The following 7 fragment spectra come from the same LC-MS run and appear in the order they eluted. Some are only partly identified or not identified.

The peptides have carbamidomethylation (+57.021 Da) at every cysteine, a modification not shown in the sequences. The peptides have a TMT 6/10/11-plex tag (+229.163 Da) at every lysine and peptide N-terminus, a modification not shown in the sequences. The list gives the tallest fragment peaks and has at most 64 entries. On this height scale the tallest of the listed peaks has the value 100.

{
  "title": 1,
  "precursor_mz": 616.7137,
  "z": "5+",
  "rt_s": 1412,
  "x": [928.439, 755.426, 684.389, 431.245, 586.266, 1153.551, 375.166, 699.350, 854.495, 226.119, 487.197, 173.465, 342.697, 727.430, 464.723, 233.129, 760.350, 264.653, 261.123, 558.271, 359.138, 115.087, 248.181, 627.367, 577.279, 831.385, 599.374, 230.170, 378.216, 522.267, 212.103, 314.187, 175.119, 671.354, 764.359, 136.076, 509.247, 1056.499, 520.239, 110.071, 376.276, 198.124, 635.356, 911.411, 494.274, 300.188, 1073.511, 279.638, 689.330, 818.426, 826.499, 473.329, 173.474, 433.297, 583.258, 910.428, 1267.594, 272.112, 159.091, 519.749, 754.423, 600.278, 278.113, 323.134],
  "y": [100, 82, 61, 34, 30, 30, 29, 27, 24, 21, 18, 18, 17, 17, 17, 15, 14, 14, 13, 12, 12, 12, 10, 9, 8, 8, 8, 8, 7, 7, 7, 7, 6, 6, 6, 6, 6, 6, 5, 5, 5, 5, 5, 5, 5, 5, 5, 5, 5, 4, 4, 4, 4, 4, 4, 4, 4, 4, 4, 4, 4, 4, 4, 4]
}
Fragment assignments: 175.119 is y1+ +R, 509.247 is y4+ +YGN, 760.350 is y7+ +GGH, 831.385 is y8+ +A, 928.439 is y9+ +P, 464.723 is y9++, 1056.499 is y10+ +Q, 1153.551 is y11+ +P, 577.279 is y11++, 1267.594 is y12+ +N, 764.359 is y14++ +PY, 431.245 is b3+ +SGG, 627.367 is b5+ +PV, 684.389 is b6+ +G, 755.426 is b7+ +A, 854.495 is b8+ +V, 911.411 is y9-NH3+, 520.239 is y10-NH3++, 599.374 is a5+, 727.430 is a7+, 826.499 is a8+, 198.124 is internal-PQ-CO, 212.103 is internal-NP, 226.119 is internal-PQ, 233.129 is internal-PY-CO, 261.123 is internal-PY, 278.113 is internal-YN, 359.138 is internal-PGGM(ox), 375.166 is internal-PYN, 487.197 is internal-PGGM(ox)Q, 586.266 is internal-PGGM(ox)QV, 600.278 is internal-PYNPQ, 110.071 is imm. H, 136.076 is imm. Y, 230.170 is cleaved tag
ID: SGGPVGAVPGGM(ox)QVIPYNPQPAGGHYGNR
Estimated confidence: 0.98
Modified residues: oxidation on M12
Cleavages seen: 14 of 28

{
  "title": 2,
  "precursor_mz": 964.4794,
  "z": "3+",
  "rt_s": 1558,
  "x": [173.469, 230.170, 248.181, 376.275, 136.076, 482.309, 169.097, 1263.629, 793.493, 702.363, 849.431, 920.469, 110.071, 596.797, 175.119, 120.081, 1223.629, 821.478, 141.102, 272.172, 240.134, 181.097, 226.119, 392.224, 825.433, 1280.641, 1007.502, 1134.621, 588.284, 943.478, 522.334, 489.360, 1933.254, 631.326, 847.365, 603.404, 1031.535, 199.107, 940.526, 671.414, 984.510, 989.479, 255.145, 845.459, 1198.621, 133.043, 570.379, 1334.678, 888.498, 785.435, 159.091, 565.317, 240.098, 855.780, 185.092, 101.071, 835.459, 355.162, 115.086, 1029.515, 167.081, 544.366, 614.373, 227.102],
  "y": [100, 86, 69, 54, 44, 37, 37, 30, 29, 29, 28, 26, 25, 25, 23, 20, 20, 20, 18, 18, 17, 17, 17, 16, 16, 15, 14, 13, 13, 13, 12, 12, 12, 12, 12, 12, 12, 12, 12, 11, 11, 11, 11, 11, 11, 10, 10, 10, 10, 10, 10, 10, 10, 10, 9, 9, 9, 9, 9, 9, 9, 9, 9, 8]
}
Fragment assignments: 175.119 is y1+ +R, 272.172 is y2+ +P, 482.309 is y4+ +PI, 793.493 is y7+ +PTI, 940.526 is y8+ +M(ox), 1198.621 is y12+, 631.326 is b5+, 702.363 is b6+ +A, 849.431 is b7+ +F, 920.469 is b8+ +A, 1007.502 is b9+ +S, 1263.629 is b12+ +QGA, 255.145 is y2-NH3+, 1134.621 is y12-CH4SO+, 101.071 is imm. Q, 120.081 is imm. F, 230.170 is cleaved tag
ID: GTGGEAFASQGAAGSGSAGGGSM(ox)PTIPIPR
Estimated confidence: 0.90
Modified residues: oxidation on M23
Cleavages seen: 12 of 29

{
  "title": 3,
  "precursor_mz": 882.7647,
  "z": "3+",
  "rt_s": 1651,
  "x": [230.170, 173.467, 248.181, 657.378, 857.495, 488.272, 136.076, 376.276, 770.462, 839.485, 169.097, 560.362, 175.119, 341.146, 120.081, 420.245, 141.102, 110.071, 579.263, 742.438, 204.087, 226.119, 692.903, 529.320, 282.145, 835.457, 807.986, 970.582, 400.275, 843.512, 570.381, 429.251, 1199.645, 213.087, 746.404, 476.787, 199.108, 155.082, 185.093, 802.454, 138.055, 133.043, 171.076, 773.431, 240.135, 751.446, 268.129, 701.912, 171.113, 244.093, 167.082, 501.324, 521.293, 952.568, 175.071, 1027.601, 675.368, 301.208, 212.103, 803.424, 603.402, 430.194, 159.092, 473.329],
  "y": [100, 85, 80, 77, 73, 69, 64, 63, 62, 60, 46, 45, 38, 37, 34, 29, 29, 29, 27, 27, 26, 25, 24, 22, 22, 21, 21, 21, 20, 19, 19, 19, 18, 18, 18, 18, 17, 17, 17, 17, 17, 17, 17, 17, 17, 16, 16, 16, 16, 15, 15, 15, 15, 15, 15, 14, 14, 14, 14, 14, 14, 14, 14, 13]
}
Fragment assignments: 579.263 is y6+, 301.208 is b1+ +A, 400.275 is b2+ +V, 529.320 is b3+ +E, 657.378 is b4+ +Q, 770.462 is b5+ +L, 857.495 is b6+ +S, 970.582 is b7+ +L, 1027.601 is b8+ +G, 1199.645 is b10+ +GD, 175.071 is y2-H2O+, 839.485 is b6-H2O+, 952.568 is b7-H2O+, 501.324 is a3+, 244.093 is internal-GDA, 341.146 is internal-PDQ, 230.170 is cleaved tag
ID: AVEQLSLGGDAATPSTPDQPTTSSS
Estimated confidence: 0.90
Modified residues: only the fixed ones
Cleavages seen: 10 of 24

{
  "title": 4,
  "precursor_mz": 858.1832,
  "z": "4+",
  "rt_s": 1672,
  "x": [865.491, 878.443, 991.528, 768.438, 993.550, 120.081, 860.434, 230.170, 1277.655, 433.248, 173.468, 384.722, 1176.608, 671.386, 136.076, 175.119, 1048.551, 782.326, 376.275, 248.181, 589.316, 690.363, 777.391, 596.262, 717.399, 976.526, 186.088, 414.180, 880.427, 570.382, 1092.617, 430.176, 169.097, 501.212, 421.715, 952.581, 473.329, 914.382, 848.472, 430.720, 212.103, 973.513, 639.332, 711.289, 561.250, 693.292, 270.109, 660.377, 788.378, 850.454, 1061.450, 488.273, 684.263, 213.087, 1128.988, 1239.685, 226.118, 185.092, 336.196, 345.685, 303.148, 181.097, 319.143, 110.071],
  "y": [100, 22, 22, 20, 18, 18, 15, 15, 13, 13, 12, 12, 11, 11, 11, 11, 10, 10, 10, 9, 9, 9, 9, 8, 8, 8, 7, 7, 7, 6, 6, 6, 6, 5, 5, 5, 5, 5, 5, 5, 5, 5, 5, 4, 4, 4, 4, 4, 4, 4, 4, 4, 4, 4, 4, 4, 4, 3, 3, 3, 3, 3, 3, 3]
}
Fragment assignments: 175.119 is y1+ +R, 671.386 is y7+, 336.196 is y7++, 768.438 is y8+ +P, 384.722 is y8++, 865.491 is y9+ +P, 433.248 is y9++, 993.550 is y10+ +Q, 1092.617 is y11+ +V, 1239.685 is y12+ +F, 589.316 is b4+, 690.363 is b5+ +T, 777.391 is b6+ +S, 878.443 is b7+ +T, 991.528 is b8+ +I, 1048.551 is b9+ +G, 1176.608 is b10+ +Q, 1277.655 is b11+ +T, 848.472 is y9-NH3+, 976.526 is y10-NH3+, 488.273 is y10-H2O++, 860.434 is b7-H2O+, 973.513 is b8-H2O+, 850.454 is a7+, 169.097 is internal-AP, 185.092 is internal-PS, 186.088 is internal-GQ, 226.118 is internal-QP, 414.180 is internal-PMGQ, 430.176 is internal-PM(ox)GQ, 120.081 is imm. F, 230.170 is cleaved tag
ID: SSGQTSTIGQTPMGQAPM(ox)GQFVQPPPSAGALR
Estimated confidence: 0.55
Other candidates: SSGQTSTIGQTPM(ox)GQAPMGQFVQPPPSAGALR, 0.35
Same sequence; the site is what is uncertain.

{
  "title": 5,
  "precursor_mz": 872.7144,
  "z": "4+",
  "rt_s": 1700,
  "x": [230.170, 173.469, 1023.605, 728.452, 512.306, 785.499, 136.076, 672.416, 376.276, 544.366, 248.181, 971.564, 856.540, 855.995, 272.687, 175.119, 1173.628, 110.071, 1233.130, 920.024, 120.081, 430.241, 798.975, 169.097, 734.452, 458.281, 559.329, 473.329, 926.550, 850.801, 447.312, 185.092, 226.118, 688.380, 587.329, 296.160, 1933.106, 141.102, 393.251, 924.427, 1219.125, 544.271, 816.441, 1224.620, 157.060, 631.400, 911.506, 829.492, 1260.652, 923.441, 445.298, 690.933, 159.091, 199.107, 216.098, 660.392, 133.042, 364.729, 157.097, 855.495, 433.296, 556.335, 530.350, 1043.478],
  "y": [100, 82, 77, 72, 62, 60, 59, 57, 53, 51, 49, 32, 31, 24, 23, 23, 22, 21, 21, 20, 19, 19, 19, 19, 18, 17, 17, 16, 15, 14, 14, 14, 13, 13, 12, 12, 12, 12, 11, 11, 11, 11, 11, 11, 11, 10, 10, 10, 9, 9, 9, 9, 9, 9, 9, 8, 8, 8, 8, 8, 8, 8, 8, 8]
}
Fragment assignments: 376.276 is y1+ +K, 447.312 is y2+ +A, 544.366 is y3+ +P, 272.687 is y3++, 631.400 is y4+ +S, 728.452 is y5+ +P, 364.729 is y5++, 829.492 is y6+ +T, 926.550 is y7+ +P, 1023.605 is y8+ +P, 512.306 is y8++, 690.933 is y9++ +K, 734.452 is y10++ +S, 798.975 is y11++ +E, 855.995 is y12++ +N, 920.024 is y13++ +Q, 458.281 is b2+ +LD, 559.329 is b3+ +T, 672.416 is b4+ +L, 785.499 is b5+ +L, 856.540 is b6+ +A, 971.564 is b7+ +D, 1173.628 is b9+ +SD, 1260.652 is b10+ +S, 1233.130 is b19++, 911.506 is y13-NH3++, 1224.620 is b19-NH3++, 141.102 is internal-PA-CO, 157.097 is internal-PS-CO, 169.097 is internal-PA, 185.092 is internal-PS, 199.107 is internal-PT, 216.098 is internal-SQ, 296.160 is internal-PPT, 445.298 is internal-SK, 688.380 is internal-NESK, 230.170 is cleaved tag
ID: LDTLLADSDSSSSQQNESKPPTPSPAK
Estimated confidence: 0.99
Modified residues: only the fixed ones
Cleavages seen: 21 of 26

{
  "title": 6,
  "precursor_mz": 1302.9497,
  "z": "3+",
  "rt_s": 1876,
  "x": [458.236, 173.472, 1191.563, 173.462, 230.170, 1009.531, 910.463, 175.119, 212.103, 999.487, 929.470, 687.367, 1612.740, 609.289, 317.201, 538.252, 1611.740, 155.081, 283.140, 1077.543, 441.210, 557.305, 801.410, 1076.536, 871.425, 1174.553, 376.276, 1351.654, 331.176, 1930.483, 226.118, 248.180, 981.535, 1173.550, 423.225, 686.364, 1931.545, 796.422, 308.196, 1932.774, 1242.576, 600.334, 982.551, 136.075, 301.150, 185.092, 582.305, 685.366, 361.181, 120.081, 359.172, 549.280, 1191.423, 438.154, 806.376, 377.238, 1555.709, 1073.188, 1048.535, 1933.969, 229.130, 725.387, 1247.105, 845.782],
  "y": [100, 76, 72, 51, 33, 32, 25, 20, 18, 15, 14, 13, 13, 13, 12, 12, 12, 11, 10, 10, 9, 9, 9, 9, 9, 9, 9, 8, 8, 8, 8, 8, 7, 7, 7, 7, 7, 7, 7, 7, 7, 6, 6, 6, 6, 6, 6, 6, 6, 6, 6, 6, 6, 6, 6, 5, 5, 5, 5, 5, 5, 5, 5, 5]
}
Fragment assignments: 175.119 is y1+ +R, 361.181 is y3+ +GE, 458.236 is y4+ +P, 557.305 is y5+ +V, 685.366 is y7+ +GA, 871.425 is y9+ +GE, 999.487 is y11+ +GA, 1242.576 is y13+ +NE, 1611.740 is y18+, 806.376 is y18++, 317.201 is b1+ +S, 600.334 is b3+ +PW, 687.367 is b4+ +S, 801.410 is b5+ +N, 929.470 is b6+ +Q, 1076.536 is b7+ +F, 1191.563 is b8+ +D, 441.210 is y4-NH3+, 1173.550 is b8-H2O+, 155.081 is internal-GP, 185.092 is internal-PS, 212.103 is internal-GPG, 301.150 is internal-SVGG, 308.196 is internal-PPL, 423.225 is internal-DPPL, 538.252 is internal-PPLDD, 609.289 is internal-PPLDDA, 120.081 is imm. F, 230.170 is cleaved tag, 1077.543 is b7+ isotope, 1174.553 is b8-H2O+ isotope, 1612.740 is y18+ isotope
ID: SPWSNQFDPPLDDAPSVGGVGPGGTNEGAGEGAVPGER
Estimated confidence: 0.90
Modified residues: only the fixed ones
Cleavages seen: 16 of 37

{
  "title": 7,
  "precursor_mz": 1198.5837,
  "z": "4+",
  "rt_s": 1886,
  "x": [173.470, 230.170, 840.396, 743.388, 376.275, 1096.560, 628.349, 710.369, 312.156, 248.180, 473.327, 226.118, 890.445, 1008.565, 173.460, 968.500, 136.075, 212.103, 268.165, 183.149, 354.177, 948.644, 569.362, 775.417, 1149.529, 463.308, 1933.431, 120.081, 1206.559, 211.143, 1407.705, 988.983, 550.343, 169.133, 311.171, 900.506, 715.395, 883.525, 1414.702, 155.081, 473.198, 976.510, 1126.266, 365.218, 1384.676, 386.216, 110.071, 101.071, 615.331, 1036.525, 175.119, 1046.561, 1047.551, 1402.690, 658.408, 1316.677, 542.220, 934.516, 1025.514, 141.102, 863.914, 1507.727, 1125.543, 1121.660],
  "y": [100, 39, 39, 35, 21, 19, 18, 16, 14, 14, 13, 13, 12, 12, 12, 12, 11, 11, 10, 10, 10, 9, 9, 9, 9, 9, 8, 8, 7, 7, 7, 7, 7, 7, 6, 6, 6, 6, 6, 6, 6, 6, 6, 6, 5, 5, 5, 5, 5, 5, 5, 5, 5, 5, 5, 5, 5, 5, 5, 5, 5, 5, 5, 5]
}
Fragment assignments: 376.275 is y1+ +K, 463.308 is y2+ +S, 550.343 is y3+ +S, 710.369 is y4+ +C, 1025.514 is y7+ +DSL, 615.331 is b3+ +EQQ, 743.388 is b4+ +Q, 968.500 is b6+ +PQ, 1096.560 is b7+ +Q, 1407.705 is b10+ +PVD, 715.395 is a4+, 101.071 is imm. Q, 110.071 is imm. H, 230.170 is cleaved tag
ID: EQQQPQQPVDVPGLLPSSHWASIPVENEDDDTDSLCSSK
Estimated confidence: 0.90
Modified residues: only the fixed ones
Cleavages seen: 10 of 38

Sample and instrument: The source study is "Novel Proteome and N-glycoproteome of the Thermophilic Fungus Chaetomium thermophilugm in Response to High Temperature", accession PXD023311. Sample organism: Thermochaetoides thermophila. The sample: strain: CGMCC 3.17990; material: mycelium; medium: CCM medium; time: 3 days growth; temperature: 30, 50 and 55 °C mixed in one TMT set; fraction: 2. The enzyme used for digestion was trypsin. For these measurements the instrument was Q Exactive Plus and fragmentation was done by HCD.